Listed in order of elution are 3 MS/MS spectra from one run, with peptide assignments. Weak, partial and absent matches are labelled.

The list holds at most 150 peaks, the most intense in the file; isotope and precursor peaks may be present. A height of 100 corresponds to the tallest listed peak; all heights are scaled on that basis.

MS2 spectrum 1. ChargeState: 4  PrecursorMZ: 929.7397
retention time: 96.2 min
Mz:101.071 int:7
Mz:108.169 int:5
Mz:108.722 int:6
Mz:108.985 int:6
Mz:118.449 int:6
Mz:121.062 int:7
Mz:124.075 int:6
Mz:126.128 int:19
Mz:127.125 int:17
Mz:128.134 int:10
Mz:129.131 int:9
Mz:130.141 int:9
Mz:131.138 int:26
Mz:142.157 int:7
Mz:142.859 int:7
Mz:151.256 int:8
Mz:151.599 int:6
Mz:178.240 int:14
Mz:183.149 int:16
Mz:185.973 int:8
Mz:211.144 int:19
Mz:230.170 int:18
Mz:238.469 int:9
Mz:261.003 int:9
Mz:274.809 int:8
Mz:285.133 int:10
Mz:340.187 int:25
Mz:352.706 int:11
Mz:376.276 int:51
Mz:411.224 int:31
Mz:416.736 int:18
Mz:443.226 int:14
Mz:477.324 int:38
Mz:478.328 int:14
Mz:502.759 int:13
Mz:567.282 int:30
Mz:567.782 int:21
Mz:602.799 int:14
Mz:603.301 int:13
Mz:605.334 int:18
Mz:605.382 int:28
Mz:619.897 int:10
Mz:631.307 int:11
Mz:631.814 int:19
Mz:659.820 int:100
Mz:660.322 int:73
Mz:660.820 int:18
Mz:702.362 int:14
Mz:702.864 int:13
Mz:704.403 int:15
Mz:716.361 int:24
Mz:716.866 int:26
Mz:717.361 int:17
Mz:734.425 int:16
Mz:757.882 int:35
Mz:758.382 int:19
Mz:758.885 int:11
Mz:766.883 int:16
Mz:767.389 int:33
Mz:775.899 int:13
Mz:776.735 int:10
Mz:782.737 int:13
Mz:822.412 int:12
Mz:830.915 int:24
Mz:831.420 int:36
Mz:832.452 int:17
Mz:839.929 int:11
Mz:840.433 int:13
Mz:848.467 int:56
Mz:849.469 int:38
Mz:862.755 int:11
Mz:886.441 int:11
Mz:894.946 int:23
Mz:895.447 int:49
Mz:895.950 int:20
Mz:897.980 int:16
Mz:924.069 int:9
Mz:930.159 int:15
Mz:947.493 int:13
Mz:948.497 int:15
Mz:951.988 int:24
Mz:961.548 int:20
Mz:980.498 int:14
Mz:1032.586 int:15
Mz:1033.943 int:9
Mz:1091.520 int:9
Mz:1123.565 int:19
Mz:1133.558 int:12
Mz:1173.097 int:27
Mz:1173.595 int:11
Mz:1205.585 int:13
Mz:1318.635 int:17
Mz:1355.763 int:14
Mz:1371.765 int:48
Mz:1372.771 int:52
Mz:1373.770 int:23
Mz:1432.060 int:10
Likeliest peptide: [TMT6plex]-HTHVQDGEAGGITQQ[Deamidated]IGATNVPLEAINEQTK[TMT6plex] [favoured, 65%]; or [TMT6plex]-HTHVQDGEAGGITQ[Deamidated]QIGATNVPLEAINEQTK[TMT6plex] [outside chance, 20%]; or [TMT6plex]-HTHVQDGEAGGITQQIGATN[Deamidated]VPLEAINEQTK[TMT6plex] [outside chance, 10%]
The fragments leave the site open.
Explained peaks (first sequence): 101.071 [immonium Q], 126.128 [reporter], 127.125 [reporter], 128.134 [reporter], 129.131 [reporter], 130.141 [reporter], 131.138 [reporter], 183.149 [internal PL-28], 211.144 [internal PL], 230.170 [intact tag], 340.187 [internal PLE], 352.706 [b4^2], 376.276 [y1], 411.224 [internal PLEA], 416.736 [b5^2], 477.324 [y2], 478.328 [y2 13C], 502.759 [b7^2], 567.282 [b8^2], 567.782 [b8^2 13C], 602.799 [b9^2], 603.301 [b9^2 13C], 605.334 [b3], 605.382 [y3], 631.307 [b10^2], 659.820 [b11^2], 660.322 [b11^2 13C], 660.820 [b11^2 13C2], 704.403 [b4], 716.361 [b12^2], 716.866 [b12^2 13C], 717.361 [b12^2 13C2], 734.425 [y4], 757.882 [b13-18^2], 758.382 [b13-18^2 13C], 758.885 [b13-18^2 13C2], 766.883 [b13^2], 822.412 [b14-17^2], 830.915 [b14^2], 831.420 [b14^2 13C], 832.452 [b5], 848.467 [y5], 849.469 [y5 13C], 886.441 [b15-18^2], 895.447 [b15^2], 895.950 [b15^2 13C], 947.493 [b6], 948.497 [b6 13C], 951.988 [b16^2], 961.548 [y6], 980.498 [b17^2], 1032.586 [y7], 1123.565 [b20^2], 1133.558 [b8], 1173.097 [b21^2], 1173.595 [b21^2 13C], 1318.635 [b11], 1371.765 [y10], 1372.771 [y10 13C], 1373.770 [y10 13C2]

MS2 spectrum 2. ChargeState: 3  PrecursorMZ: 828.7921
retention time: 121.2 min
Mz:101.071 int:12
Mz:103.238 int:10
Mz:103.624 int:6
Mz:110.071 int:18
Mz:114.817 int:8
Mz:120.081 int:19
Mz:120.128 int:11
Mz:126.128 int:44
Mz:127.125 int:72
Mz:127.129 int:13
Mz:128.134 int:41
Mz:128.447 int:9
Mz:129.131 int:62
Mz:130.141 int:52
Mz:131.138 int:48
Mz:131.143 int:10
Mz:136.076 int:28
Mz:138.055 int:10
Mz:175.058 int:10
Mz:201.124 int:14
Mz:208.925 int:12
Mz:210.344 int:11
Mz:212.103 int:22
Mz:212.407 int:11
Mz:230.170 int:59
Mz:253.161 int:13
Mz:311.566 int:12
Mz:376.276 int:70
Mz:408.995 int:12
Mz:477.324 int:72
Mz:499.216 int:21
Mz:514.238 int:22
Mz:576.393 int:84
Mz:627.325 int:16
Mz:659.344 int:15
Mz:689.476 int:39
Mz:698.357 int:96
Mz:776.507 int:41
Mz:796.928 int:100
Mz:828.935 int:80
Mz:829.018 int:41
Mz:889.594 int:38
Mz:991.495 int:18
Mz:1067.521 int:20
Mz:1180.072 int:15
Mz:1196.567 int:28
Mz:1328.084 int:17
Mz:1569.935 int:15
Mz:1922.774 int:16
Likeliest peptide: RNQDLAPNSAEQASILSLVTK[TMT6plex] [secure, 99%]
PTMs: a TMT 6/10/11-plex tag on K21 | Elemental formula: C103[13C]4H183N30[15N]O36 | Residues whose order the peaks leave open: R1-D4, P7-A10, Q12-I15
Explained peaks: 101.071 [immonium Q], 126.128 [reporter], 127.125 [reporter], 127.129 [reporter], 128.134 [reporter], 129.131 [reporter], 130.141 [reporter], 131.138 [reporter], 131.143 [reporter], 201.124 [internal SI], 212.103 [internal PN], 230.170 [intact tag], 376.276 [y1], 477.324 [y2], 499.216 [internal PNSAE], 514.238 [b4], 576.393 [y3], 627.325 [b5], 689.476 [y4], 698.357 [b6], 776.507 [y5], 889.594 [y6], 1067.521 [b10], 1196.567 [b11]

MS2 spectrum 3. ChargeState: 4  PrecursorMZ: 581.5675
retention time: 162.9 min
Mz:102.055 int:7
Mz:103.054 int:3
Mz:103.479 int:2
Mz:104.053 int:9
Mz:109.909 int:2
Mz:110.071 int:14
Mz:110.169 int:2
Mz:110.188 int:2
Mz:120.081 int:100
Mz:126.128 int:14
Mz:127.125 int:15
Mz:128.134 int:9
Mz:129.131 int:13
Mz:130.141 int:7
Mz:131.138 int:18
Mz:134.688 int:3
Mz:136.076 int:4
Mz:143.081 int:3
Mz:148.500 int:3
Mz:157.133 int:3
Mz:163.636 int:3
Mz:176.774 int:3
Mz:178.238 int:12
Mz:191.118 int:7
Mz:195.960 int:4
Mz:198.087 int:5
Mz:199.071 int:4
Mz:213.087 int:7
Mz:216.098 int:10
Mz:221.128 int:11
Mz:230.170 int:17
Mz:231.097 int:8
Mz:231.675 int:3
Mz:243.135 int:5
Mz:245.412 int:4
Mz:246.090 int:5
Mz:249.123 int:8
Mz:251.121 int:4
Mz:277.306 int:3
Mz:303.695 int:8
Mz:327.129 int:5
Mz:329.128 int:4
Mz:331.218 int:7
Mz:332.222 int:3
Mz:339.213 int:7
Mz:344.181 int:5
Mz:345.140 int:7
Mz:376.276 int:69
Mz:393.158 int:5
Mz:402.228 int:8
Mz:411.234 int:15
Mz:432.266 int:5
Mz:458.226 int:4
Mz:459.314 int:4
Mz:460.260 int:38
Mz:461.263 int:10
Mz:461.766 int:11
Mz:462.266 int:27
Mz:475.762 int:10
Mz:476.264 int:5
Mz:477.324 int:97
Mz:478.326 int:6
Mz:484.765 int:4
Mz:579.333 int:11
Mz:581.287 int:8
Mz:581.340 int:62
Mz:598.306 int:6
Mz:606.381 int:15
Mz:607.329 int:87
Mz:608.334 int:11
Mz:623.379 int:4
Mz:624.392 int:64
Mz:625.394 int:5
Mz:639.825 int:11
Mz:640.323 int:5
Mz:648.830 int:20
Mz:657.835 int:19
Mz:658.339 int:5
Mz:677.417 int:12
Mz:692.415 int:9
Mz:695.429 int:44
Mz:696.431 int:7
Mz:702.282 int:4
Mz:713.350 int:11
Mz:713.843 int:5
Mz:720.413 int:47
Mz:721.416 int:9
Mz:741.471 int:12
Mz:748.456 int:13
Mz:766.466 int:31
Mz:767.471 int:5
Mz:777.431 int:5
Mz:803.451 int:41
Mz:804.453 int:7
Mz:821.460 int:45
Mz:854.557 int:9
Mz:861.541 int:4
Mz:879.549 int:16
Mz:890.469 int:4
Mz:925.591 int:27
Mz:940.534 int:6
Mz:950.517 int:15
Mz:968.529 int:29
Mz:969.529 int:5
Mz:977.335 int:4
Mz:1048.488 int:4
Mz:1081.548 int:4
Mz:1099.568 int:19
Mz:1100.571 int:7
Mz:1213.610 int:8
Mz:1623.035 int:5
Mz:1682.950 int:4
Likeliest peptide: [TMT6plex]-TEFLTFMNTELAAFTK[TMT6plex] as its M+1 isotope [secure, 99%]
PTMs: a TMT 6/10/11-plex tag on the N-terminus and a TMT 6/10/11-plex tag on K16 | Elemental formula: C102[13C]8H170N20[15N]2O30S | Residues whose order the peaks leave open: T9-E10
Explained peaks: 102.055 [immonium E], 104.053 [immonium M], 120.081 [immonium F], 126.128 [reporter], 127.125 [reporter], 128.134 [reporter], 129.131 [reporter], 130.141 [reporter], 131.138 [reporter], 143.081 [internal AA], 198.087 [internal NT-18], 213.087 [internal TE-18], 216.098 [internal NT], 221.128 [internal TF-28], 230.170 [intact tag], 231.097 [internal TE], 243.135 [internal EL], 246.090 [internal MN], 249.123 [internal TF], 303.695 [y3-18^2], 327.129 [internal NTE-18], 331.218 [b1], 332.222 [b1 13C], 339.213 [y4-18^2], 344.181 [internal TEL], 345.140 [internal NTE], 376.276 [y1], 393.158 [internal FMN], 432.266 [a2], 458.226 [internal NTEL], 459.314 [y2-18], 460.260 [b2], 461.263 [b2 13C], 477.324 [y2], 478.326 [y2 13C], 579.333 [a3], 606.381 [y3-18], 607.329 [b3], 608.334 [b3 13C], 624.392 [y3], 625.394 [y3 13C], 677.417 [y4-18], 692.415 [a4], 695.429 [y4], 696.431 [y4 13C], 720.413 [b4], 721.416 [b4 13C], 748.456 [y5-18], 766.466 [y5], 767.471 [y5 13C], 803.451 [b5-18], 804.453 [b5-18 13C], 821.460 [b5], 861.541 [y6-18], 879.549 [y6], 940.534 [a6], 950.517 [b6-18], 968.529 [b6], 969.529 [b6 13C], 1099.568 [b7], 1100.571 [b7 13C], 1213.610 [b8]

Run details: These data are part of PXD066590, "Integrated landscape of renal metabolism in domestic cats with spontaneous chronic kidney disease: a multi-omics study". The sample was prepared from Felis catus. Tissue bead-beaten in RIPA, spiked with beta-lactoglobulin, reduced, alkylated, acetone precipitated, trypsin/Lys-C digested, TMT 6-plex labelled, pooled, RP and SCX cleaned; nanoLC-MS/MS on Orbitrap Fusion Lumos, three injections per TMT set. Sample conditions: material: kidney medulla. Digest: trypsin. Recorded on Orbitrap Fusion Lumos.